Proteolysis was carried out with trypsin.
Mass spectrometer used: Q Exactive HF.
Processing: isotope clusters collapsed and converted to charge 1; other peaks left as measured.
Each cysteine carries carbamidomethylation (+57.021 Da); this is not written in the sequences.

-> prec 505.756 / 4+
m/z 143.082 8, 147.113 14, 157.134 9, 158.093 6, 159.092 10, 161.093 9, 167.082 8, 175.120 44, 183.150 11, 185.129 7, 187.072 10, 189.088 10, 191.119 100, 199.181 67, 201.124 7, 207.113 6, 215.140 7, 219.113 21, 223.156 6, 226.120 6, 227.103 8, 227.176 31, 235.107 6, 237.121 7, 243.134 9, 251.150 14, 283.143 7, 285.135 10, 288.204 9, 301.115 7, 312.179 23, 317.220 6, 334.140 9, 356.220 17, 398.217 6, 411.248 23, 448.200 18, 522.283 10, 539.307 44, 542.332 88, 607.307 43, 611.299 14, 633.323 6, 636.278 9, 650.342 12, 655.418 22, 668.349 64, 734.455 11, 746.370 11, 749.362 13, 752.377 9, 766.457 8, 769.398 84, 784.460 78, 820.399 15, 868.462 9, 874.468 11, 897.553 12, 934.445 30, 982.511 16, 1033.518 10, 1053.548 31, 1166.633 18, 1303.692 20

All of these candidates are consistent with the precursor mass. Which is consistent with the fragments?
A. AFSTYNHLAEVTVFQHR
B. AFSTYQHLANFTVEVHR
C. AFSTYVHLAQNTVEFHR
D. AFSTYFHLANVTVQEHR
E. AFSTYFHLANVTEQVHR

Answer E: AFSTYFHLANVTEQVHR.

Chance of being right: 99%
Peak assignments: 175.120 y1 | 312.179 y2 | 411.248 y3 | 539.307 y4 | 668.349 y5 | 769.398 y6 | 868.462 y7 | 982.511 y8 | 1053.548 y9 | 1166.633 y10 | 1303.692 y11 | 219.113 b2 | 158.093 y1-17 | 522.283 y4-17 | 650.342 y5-18 | 752.377 y6-17 | 191.119 a2 | 157.134 internal LA-28 | 161.093 internal ST-28 | 185.129 internal LA | 189.088 internal ST | 201.124 internal VT | 207.113 internal FS-28 | 223.156 internal HL-28 | 235.107 internal FS | 251.150 internal HL | 285.135 internal FH | 398.217 internal FHL | 448.200 internal YFH